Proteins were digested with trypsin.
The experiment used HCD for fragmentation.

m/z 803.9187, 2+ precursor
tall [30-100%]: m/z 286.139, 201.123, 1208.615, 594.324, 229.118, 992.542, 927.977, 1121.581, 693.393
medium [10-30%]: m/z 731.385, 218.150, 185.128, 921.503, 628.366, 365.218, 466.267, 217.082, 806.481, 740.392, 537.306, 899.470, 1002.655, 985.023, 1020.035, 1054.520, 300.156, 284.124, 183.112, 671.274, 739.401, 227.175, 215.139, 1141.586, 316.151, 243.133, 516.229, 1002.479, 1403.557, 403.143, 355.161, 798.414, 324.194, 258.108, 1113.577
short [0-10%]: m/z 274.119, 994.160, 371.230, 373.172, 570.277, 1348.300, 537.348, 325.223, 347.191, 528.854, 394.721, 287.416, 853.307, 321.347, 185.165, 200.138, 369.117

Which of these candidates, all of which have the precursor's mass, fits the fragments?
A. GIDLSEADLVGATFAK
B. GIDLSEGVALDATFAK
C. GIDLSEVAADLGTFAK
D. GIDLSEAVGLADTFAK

Choice A, GIDLSEADLVGATFAK.

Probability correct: 0.99
Explained peaks: y2-H2O at 200.138 | y2-NH3 at 201.123 | internal SE at 217.082 | y2 at 218.150 | internal ID at 229.118 | b3 at 286.139 | internal ADL at 300.156 | internal DLS at 316.151 | y3 at 365.218 | internal SEAD at 403.143 | y4 at 466.267 | y5 at 537.306 | y6 at 594.324 | y7 at 693.393 | y8 at 806.481 | y9 at 921.503 | y10 at 992.542 | y11 at 1121.581 | y12 at 1208.615